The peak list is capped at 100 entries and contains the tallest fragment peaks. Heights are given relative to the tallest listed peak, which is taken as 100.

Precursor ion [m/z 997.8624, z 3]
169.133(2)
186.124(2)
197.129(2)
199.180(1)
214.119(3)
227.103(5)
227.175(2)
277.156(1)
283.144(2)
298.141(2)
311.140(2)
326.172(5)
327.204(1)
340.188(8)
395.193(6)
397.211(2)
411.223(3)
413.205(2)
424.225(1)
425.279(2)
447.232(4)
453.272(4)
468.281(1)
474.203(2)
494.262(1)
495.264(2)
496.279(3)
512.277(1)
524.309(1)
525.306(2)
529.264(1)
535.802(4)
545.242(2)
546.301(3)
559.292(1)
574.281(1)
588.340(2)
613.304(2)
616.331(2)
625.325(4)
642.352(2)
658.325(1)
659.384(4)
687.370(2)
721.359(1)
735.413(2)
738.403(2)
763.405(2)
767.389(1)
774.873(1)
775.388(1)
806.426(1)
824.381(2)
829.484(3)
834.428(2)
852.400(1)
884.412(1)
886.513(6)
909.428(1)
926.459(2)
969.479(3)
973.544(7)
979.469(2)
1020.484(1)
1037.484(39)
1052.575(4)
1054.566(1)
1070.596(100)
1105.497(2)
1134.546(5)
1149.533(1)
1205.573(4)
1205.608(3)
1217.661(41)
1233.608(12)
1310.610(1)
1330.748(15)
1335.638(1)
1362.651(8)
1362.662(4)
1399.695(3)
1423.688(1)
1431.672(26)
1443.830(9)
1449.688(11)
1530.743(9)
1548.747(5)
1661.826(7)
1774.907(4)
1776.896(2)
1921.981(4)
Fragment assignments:
169.133,internal-PV-28
186.124,a2
197.129,internal-PV
199.180,internal-LL-28
214.119,b2
227.175,internal-LL
326.172,internal-PVE
327.204,b3
413.205,internal-PVES
447.232,y5
525.306,internal-PSGGLL
535.802,y12^2
546.301,y6
642.352,y7-17
659.384,y7
774.873,b14^2
829.484,y9
852.400,b7
886.513,y10
909.428,b8
973.544,y11
1037.484,b9
1052.575,y12-18
1070.596,y12
1134.546,b10
1205.608,a11
1217.661,y13
1233.608,b11
1330.748,y14
1362.651,b12
1431.672,b13-18
1443.830,y15
1449.688,b13
1530.743,b14-18
1548.747,b14
1661.826,b15
1774.907,b16
1921.981,b17
Top candidate: NVLC[+57.0215]VEHGQPVESVLLFPSGGLLVSAGGR
Assignment confidence: high
Close rivals: none found
Modified residues: carbamidomethylation on C4
Theoretical neutral mass: 2990.5648 Da
Precursor error: +0.2 ppm
Bonds covered: 19 of 28
Taxon: Mus musculus
Order not fixed by the main ion series: N1-V2, C4-H7, G21-L22, S25-R29

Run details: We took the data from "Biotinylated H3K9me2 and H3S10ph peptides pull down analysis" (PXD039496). Species: Mus musculus. Recorded for this sample: strain: EGFP-SSC cell line; material: spermatogonial stem cell lysate; treatment: H3S10ph peptide bait; time: 48 h differentiation co-culture; extract: biotin-streptavidin peptide pull-down, on-bead digest. Peptides were produced with trypsin as the protease. MS/MS acquired on Orbitrap Fusion Lumos. These are deconvoluted peaks, so an ion of higher charge, the precursor included, can appear at its 1+ m/z.